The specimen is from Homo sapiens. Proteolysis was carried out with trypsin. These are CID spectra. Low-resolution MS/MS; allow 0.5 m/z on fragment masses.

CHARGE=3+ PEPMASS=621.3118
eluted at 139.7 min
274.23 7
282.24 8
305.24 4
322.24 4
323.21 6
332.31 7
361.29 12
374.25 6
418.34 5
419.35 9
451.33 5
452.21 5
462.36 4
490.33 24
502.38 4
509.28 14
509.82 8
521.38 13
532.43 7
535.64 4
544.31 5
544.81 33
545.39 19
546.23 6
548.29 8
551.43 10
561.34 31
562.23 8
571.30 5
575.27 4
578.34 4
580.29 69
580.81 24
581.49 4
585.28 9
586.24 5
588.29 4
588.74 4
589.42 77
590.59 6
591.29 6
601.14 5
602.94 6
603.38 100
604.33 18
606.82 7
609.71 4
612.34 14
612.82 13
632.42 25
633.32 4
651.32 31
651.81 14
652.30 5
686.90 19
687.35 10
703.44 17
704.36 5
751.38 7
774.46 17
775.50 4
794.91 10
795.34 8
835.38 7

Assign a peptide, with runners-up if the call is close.
- [TMTpro]-QDPEQDAAAAAESVR (0.99)

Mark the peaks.
y2	274.23
y3	361.29
y4	490.33
y5	561.34
y6	632.42
y7	703.44
b2	548.29
b8(2+)	580.29
b10(2+)	651.32
b11(2+)	686.90
b12(2+)	751.38
b13(2+)	794.91
y11(2+) or b7(2+)	544.81
b4 or y8	774.46
y5+i	562.23
y6+i	633.32
y7+i	704.36

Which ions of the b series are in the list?
b2, b8, b10, b11, b12 and b13.

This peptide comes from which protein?
Mitogen-activated protein kinase kinase kinase 21 (MAP3K21, Q5TCX8), residues 155 to 169.

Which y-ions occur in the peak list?
y2, y3, y4, y5, y6 and y7.

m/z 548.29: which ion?
m/z 548.29 represents b2, namely the first 2 residues (QD), charge 1+.